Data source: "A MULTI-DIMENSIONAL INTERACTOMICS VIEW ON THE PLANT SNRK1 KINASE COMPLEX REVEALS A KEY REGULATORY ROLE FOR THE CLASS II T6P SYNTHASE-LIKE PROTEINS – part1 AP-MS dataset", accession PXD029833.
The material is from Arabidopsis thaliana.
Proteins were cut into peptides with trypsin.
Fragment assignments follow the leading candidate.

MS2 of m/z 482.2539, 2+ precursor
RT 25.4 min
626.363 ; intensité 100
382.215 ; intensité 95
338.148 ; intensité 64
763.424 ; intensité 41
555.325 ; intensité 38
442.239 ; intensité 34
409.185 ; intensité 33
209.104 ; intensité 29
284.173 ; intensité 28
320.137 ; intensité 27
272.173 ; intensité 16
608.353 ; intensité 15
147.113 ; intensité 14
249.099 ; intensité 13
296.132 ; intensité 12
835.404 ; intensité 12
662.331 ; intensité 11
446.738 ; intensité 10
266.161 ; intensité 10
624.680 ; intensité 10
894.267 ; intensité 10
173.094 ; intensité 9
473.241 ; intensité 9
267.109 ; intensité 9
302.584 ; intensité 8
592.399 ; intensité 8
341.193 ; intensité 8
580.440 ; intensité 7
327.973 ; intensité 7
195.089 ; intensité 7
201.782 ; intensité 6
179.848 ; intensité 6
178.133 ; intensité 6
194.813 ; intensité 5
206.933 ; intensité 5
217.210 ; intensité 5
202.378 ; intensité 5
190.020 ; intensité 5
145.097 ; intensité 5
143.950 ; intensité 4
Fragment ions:
- y1+ +K, 147.11
- y2+ +H, 284.17
- y3+ +G, 341.19
- y4+ +T, 442.24
- y5+ +L, 555.33
- y6+ +A, 626.36
- y7+ +H, 763.42
- y7++, 382.22
- y8++ +E, 446.74
- b3+ +AEH, 338.15
- b4+ +A, 409.19
- y2-H2O+, 266.16
- y6-H2O+, 608.35
- b3-H2O+, 320.14
- b7-H2O+, 662.33
- a2+, 173.09
- GH internal, 195.09
- HA internal, 209.10
- EH-H2O internal, 249.10
- EH internal, 267.11
Peptide: AEHALTGHK (99%)
Molecular formula: C41H66N14O13 | Calculated monoisotopic mass: 962.4934 Da | Precursor error: -0.1 ppm | Matched intensity: 80% | Bonds covered: 8 of 8 | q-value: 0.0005 | Order not fixed by the main ion series: none